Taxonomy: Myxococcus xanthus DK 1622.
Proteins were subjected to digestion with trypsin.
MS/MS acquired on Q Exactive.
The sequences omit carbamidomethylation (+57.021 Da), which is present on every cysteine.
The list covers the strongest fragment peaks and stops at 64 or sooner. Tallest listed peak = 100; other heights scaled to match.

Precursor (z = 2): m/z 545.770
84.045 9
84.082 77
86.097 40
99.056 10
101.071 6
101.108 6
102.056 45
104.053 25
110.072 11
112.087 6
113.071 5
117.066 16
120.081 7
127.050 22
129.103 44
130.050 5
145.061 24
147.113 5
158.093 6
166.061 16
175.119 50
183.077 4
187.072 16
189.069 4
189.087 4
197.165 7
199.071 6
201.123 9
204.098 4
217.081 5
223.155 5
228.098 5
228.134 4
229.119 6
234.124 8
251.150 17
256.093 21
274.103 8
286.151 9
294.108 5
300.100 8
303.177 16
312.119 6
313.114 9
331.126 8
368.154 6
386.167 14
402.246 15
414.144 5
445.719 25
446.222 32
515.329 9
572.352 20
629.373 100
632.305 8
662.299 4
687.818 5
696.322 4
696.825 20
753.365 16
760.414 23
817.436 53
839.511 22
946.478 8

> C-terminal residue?
That is arginine (R).

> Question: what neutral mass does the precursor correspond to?
Take the m/z, subtract 1.00728, multiply what remains by 2, and you get 1089.525 Da.

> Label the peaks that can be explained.
y1 +R 175.119
y2 +Q 303.177
y3 +V 402.246
y4 +L 515.329
y5 +G 572.352
y6 +G 629.373
y7 +M 760.414
y8 +G 817.436
y9 +E 946.478
b2 +GS 145.061
b3 +E 274.103
b4 +G 331.126
y1-NH3 158.093
y2-NH3 286.151
b2-H2O 127.050
b3-H2O 256.093
b4-H2O 313.114
a2 117.066
int EG 187.072
int GM 189.069
int SE-CO 189.087
int SE-H2O 199.071
int SE 217.081
int VQ 228.134
imm. E-H2O 84.045
imm. L/I 86.097
imm. Q 101.071
imm. E 102.056
imm. M 104.053
imm. R-NH3 112.087

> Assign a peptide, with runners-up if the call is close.
GSEGMGGLVQR
Assignment confidence: 0.99

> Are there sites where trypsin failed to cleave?
No, none.